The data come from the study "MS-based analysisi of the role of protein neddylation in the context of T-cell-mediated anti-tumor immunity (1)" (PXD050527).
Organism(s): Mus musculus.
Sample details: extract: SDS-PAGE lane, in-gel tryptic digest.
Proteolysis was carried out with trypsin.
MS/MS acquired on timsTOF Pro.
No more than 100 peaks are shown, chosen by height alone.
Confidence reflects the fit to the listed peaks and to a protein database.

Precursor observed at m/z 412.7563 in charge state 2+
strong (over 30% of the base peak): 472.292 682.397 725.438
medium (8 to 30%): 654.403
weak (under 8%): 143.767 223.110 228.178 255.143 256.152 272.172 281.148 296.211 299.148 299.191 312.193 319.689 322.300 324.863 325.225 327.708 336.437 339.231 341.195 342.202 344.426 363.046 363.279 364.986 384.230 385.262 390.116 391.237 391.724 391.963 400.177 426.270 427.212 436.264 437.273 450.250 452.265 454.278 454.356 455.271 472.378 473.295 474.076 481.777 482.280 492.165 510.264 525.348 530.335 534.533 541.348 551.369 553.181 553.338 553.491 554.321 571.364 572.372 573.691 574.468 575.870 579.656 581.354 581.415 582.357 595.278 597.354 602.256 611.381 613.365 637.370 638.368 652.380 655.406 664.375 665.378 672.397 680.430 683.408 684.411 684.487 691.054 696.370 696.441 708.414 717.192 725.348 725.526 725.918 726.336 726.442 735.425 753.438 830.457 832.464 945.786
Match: VPSRLPR, probability 70%
Observed mass: 823.498 Da
Fragment annotation: 255.143 is y2-NH3+, 272.172 is y2+, 385.262 is y3+, 454.278 is internal-PSRL, 525.348 is a5+, 541.348 is y4+, 553.338 is b5+, 708.414 is y6-NH3+, 725.438 is y6+